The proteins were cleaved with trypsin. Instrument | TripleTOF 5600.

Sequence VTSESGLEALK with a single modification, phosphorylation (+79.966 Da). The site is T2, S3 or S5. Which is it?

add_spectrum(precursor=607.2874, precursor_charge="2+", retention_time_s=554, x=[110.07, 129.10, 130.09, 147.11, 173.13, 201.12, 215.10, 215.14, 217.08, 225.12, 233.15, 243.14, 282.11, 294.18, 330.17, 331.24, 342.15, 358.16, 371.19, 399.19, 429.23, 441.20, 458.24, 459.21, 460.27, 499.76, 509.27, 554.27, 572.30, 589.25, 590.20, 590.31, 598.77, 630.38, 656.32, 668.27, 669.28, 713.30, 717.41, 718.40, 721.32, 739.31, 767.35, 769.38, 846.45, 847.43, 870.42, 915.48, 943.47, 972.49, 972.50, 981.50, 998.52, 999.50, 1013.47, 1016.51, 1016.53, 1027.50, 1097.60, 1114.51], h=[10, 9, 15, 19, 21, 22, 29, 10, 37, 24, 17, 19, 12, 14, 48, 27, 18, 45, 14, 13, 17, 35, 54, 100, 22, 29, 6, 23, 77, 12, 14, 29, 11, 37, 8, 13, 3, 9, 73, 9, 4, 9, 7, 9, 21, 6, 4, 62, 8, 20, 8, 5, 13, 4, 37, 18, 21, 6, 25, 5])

So it is S3: VTS[Phospho]ESGLEALK. Looking at b2 at 201.12 and y9 at 1013.47, the match is with S3, not with T2. Take y7 at 717.41 and y8 at 846.45: this evidence fits S3 and not S5.

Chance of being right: 0.99
Peak annotations: 129.10 is y1-H2O, 130.09 is y1-NH3, 147.11 is y1, 173.13 is a2, 201.12 is b2, 331.24 is y3, 371.19 is internal-GLEA, 399.19 is b4-H3PO4, 458.24 is y9-H3PO4++, 460.27 is y4, 598.77 is precursor-NH3++, 630.38 is y6, 656.32 is b7-H3PO4, 717.41 is y7, 846.45 is y8, 915.48 is y9-H3PO4, 1013.47 is y9, 1016.53 is y10-H3PO4, 1114.51 is y10